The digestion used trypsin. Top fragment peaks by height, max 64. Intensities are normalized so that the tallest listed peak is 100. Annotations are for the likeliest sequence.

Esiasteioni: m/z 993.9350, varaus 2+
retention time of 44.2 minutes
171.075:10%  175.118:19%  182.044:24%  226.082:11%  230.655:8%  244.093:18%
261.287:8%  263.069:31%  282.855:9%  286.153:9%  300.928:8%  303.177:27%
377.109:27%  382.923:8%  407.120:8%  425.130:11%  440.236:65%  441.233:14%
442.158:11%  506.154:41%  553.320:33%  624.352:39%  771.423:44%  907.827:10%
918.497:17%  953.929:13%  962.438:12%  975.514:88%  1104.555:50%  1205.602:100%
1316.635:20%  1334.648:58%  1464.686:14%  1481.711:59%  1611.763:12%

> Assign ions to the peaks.
1205.60: y10; 975.51: y8; 440.24: y3; 1481.71: y12; 1334.65: y11; 1104.56: y9; 771.42: y6; 506.15: b4; 624.35: y5; 553.32: y4; 263.07: b2; 377.11: b3; 303.18: y2; 1316.64: y11-H2O; 175.12: y1; 244.09: int(NE); 918.50: y7; 1464.69: y12-NH3; 226.08: int(NE-H2O); 442.16: b4-CH4SO; 286.15: y2-NH3

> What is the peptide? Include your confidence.
DM[+15.9949]NEFETEGFFALHQR 99%

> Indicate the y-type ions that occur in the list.
y1, y2, y3, y4, y5, y6, y7, y8, y9, y10, y11 and y12.

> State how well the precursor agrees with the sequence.
Referenced to the computed m/z of 993.9362, the error is -1.2 ppm.

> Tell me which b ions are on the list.
b2, b3 and b4.